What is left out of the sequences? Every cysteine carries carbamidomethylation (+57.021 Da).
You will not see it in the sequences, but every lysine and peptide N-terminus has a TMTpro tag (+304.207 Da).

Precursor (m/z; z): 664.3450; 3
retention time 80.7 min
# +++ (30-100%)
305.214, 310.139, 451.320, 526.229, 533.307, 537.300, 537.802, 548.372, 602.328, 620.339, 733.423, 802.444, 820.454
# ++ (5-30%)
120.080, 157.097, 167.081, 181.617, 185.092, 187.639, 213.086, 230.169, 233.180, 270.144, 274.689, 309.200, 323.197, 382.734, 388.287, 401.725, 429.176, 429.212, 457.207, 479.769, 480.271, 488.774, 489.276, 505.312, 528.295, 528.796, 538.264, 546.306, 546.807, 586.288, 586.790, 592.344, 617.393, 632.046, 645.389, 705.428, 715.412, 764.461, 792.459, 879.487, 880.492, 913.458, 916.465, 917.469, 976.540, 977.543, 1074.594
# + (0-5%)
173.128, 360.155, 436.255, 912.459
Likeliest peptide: PMSISPPDFS[+79.9663]PK
Reliability: 98%
Calculated mass: 1990.0132 Da; Precursor mass error: -0.0 ppm; Organism: Homo sapiens; Measured neutral mass: 1990.013 Da; Order taken from the database: P1-M2, P6-S10
Ion assignments:
120.080 → immonium F
157.097 → internal SP-CO
167.081 → internal SP-H2O
185.092 → internal SP
213.086 → internal PD
274.689 → y2++
305.214 → whole tag
309.200 → y3-H3PO4++
310.139 → internal PPD
360.155 → internal PDF
382.734 → y4-H3PO4++
451.320 → y1
457.207 → internal PPDF
488.774 → y6-H3PO4++
489.276 → y6-H3PO4++ 13C
505.312 → a2
533.307 → b2
537.300 → y7-H3PO4++
537.802 → y7-H3PO4++ 13C
548.372 → y2
586.288 → y7++
586.790 → y7++ 13C
592.344 → a3
602.328 → b3-H2O
617.393 → y3-H3PO4
620.339 → b3
705.428 → a4
715.412 → b4-H2O
733.423 → b4
764.461 → y4-H3PO4
792.459 → a5
802.444 → b5-H2O
820.454 → b5
879.487 → y5-H3PO4
880.492 → y5-H3PO4 13C
976.540 → y6-H3PO4

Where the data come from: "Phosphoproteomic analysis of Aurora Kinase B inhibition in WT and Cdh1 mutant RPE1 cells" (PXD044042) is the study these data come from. Sample from Homo sapiens. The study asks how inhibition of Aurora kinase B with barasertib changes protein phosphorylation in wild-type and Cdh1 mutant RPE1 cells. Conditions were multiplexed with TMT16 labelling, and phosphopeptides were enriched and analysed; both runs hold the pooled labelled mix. Conditions of this sample: strain: RPE1; material: cells; tmt mix: wild type and Cdh1 mutant, barasertib and untreated. Protease: trypsin. Mass spectrometer: Orbitrap Eclipse. Fragmentation method: HCD.